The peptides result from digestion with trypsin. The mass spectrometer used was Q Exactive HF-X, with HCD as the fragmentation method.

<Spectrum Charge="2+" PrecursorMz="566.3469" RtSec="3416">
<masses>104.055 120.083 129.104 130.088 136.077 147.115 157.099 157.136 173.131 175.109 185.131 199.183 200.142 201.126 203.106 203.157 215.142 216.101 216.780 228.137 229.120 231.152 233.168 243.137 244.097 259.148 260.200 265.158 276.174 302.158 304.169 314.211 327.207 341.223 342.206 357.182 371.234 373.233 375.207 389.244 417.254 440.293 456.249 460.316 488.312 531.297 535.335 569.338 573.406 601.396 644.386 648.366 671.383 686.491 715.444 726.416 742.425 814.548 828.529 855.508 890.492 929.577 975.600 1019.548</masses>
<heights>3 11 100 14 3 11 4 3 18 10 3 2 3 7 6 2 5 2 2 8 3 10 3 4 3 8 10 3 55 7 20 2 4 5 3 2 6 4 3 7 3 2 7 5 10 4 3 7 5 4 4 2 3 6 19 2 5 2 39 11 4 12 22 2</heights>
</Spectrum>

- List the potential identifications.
  (cam)-VFINIVEIK, probability 85%

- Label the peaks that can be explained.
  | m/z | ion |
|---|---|
| 120.083 | imm. F |
| 129.104 | a1 |
| 130.088 | y1-NH3 |
| 147.115 | y1 |
| 157.099 | b1 |
| 200.142 | int. IN-CO |
| 201.126 | int. VE-CO |
| 215.142 | int. EI-CO |
| 228.137 | int. IN |
| 229.120 | int. VE |
| 243.137 | int. EI |
| 260.200 | y2 |
| 276.174 | a2 |
| 304.169 | b2 |
| 327.207 | int. NIV |
| 341.223 | int. INI |
| 342.206 | int. IVE |
| 371.234 | y3-H2O |
| 375.207 | int. FIN |
| 389.244 | y3 |
| 417.254 | b3 |
| 440.293 | int. INIV |
| 456.249 | int. NIVE |
| 488.312 | y4 |
| 531.297 | b4 |
| 601.396 | y5 |
| 644.386 | b5 |
| 715.444 | y6 |
| 828.529 | y7 |
| 975.600 | y8 |

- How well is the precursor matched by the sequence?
  The deviation from the calculated m/z of 566.3422 is +8.2 ppm.

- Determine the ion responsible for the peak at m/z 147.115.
  m/z 147.115: y1, the last residue (K), charge 1+.

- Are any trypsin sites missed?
  None.